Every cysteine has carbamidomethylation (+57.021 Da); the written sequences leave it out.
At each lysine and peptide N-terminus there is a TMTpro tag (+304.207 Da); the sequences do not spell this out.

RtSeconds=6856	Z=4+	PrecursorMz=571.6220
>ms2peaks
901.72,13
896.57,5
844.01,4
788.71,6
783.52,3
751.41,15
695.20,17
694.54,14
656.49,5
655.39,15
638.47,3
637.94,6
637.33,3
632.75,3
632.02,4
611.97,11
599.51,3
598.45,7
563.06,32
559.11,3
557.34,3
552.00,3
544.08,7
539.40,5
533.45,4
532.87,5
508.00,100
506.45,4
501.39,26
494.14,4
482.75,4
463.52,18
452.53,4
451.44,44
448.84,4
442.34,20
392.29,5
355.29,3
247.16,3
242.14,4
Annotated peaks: {"451.44": "y1", "655.39": "y3", "751.41": "b8^2", "694.54": "b7^2", "598.45": "y2", "637.94": "b6^2", "896.57": "y5", "656.49": "y3+i", "448.84": "y5^2", "452.53": "y1+i", "599.51": "y2+i", "783.52": "y4"}
Proposed peptides: {"DKVIPLIIQGFK": "almost certain"}
Modifications: only the fixed ones | Elemental formula: C90[13C]21H186N18[15N]6O25 | Monoisotopic mass: 2282.4548 Da | Mass error: +1.8 ppm | Intensity explained: 29% | Protein: Selenide, water dikinase 1 (Sephs1, Q8BH69) | Residues: 138-149 | Taxon: Mus musculus

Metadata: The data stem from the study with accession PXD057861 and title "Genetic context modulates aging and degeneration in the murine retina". This one is from Mus musculus. The sample: material: retina; mixed conditions: nine mouse strains at 4, 12 and 18 months, both sexes, plus pooled carrier channel. Digest: trypsin. MS2 spectra: CID, acquired on Orbitrap Eclipse. Fragments were measured at unit resolution, so match them within 0.5 m/z.